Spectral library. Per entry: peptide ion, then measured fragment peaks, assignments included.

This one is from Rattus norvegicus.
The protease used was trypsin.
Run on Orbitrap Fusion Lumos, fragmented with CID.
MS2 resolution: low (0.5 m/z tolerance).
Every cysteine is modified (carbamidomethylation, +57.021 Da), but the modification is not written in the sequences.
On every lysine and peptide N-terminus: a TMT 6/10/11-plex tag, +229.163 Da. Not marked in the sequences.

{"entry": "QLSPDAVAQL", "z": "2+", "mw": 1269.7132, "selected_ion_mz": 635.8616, "moz": [200.1,242.2,243.1,260.1,314.2,331.2,376.3,421.3,430.3,433.2,456.7,470.7,471.4,473.2,506.3,519.0,520.5,521.5,528.8,545.5,546.3,547.4,553.3,558.2,559.5,561.4,564.2,566.7,570.3,571.1,575.3,578.3,582.2,586.2,596.1,600.2,612.8,614.3,615.1,617.6,618.7,621.9,623.2,624.3,625.9,626.9,630.0,644.3,660.3,661.3,669.5,713.4,716.9,737.3,771.4,800.4,841.4,865.3,895.3,940.5,941.6,1011.5,1090.5,1157.5], "rel": [0.061,0.049,0.046,0.111,0.056,0.173,0.049,0.081,0.052,0.071,0.039,1.000,0.094,0.030,0.866,0.037,0.027,0.037,0.034,0.063,0.030,0.055,0.045,0.155,0.042,0.030,0.031,0.055,0.217,0.048,0.054,0.137,0.040,0.031,0.030,0.037,0.053,0.225,0.032,0.047,0.036,0.048,0.069,0.128,0.037,0.473,0.035,0.049,0.036,0.070,0.114,0.068,0.046,0.098,0.033,0.052,0.243,0.040,0.026,0.811,0.045,0.472,0.033,0.040], "ion": ["","","","y2","y3-NH3","y3","","","y4","","","","b2","","","","","","","","","","","b3","","","","","","","","","","","","","","","","","","","","","","prec-H2O 2+","","","","","","y7","","","","y8","b6","","","b7","b7 iso1","b8","",""]}
Est. probability: 99%

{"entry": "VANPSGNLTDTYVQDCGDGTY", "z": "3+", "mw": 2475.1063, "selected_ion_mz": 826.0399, "moz": [400.3,435.3,492.0,514.3,533.9,542.5,606.2,641.5,647.3,650.5,672.2,698.4,714.3,723.1,731.9,732.5,734.3,738.7,750.6,753.9,755.3,756.6,759.9,765.9,769.3,772.3,772.9,781.6,787.2,788.3,798.3,799.4,808.4,814.3,815.3,833.3,836.7,845.6,869.4,880.3,894.3,897.3,898.3,903.2,907.7,915.3,916.3,974.4,982.7,983.6,996.4,997.4,1005.5,1014.4,1015.5,1060.3,1069.2,1097.8,1139.3,1148.4,1159.4,1177.5,1198.6,1299.7], "rel": [0.048,0.059,0.358,0.166,0.040,0.183,0.044,0.152,0.054,0.430,0.048,0.061,0.045,1.000,0.196,0.147,0.041,0.045,0.111,0.105,0.048,0.069,0.290,0.445,0.115,0.042,0.085,0.648,0.147,0.041,0.039,0.043,0.167,0.505,0.046,0.039,0.045,0.064,0.076,0.055,0.058,0.099,0.047,0.061,0.045,0.185,0.068,0.040,0.153,0.105,0.168,0.068,0.062,0.176,0.074,0.063,0.089,0.096,0.093,0.215,0.044,0.065,0.045,0.050], "ion": ["b2","","b8 2+","b3","","b9 2+","","b11-H2O 2+","","b11 2+","y6","b5","","b12-H2O 2+","b12 2+","","","","","","b6","","","","y7-H2O","","","b13 2+","y7","y7 iso1","","","","","","","","b14 2+","b7","","","y8-H2O","","","","y8","y8 iso1","","b16 2+ or b8","","y9-H2O","","","y9","y9 iso1","","b18 2+","b19 2+","b20-H2O 2+","b20 2+","y10-H2O","y10","b10","b11"]}
Est. probability: 99%

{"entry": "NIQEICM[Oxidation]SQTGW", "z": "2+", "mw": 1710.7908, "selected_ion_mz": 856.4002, "moz": [287.3,363.1,372.3,400.3,457.3,528.3,539.3,578.2,585.3,594.8,610.4,647.4,675.4,687.5,693.3,697.9,714.4,716.9,720.9,725.2,725.9,745.4,754.4,758.6,773.7,778.4,782.8,783.5,796.3,799.8,802.3,806.6,811.2,824.6,825.5,827.4,828.7,829.6,832.4,833.3,834.9,836.4,838.5,839.4,840.4,847.4,867.3,885.3,900.4,901.3,931.9,955.9,960.8,961.8,987.6,998.4,1012.5,1043.4,1099.5,1100.3,1127.5,1134.5,1255.5,1349.7], "rel": [0.092,0.087,0.129,0.204,0.086,0.668,0.097,0.105,0.143,0.164,0.093,0.272,0.432,0.079,0.132,0.087,0.194,0.120,0.213,0.092,1.000,0.529,0.158,0.200,0.082,0.222,0.814,0.084,0.109,0.075,0.102,0.123,0.571,0.171,0.106,0.964,0.093,0.096,0.075,0.076,0.086,0.440,0.528,0.207,0.106,0.900,0.075,0.700,0.118,0.208,0.157,0.099,0.104,0.257,0.190,0.194,0.100,0.321,0.091,0.140,0.130,0.161,0.125,0.390], "ion": ["","y3","","","b2","","","y5","b3","","","","","","","","b4","","","y6","","","","","","","","","","","","","","","","b5","","","","","","","","","","prec-H2O 2+","y7-H2O","y7","","","","","","","b6","y8","","","","","y9","b7","y10","b9"]}
Est. probability: 99%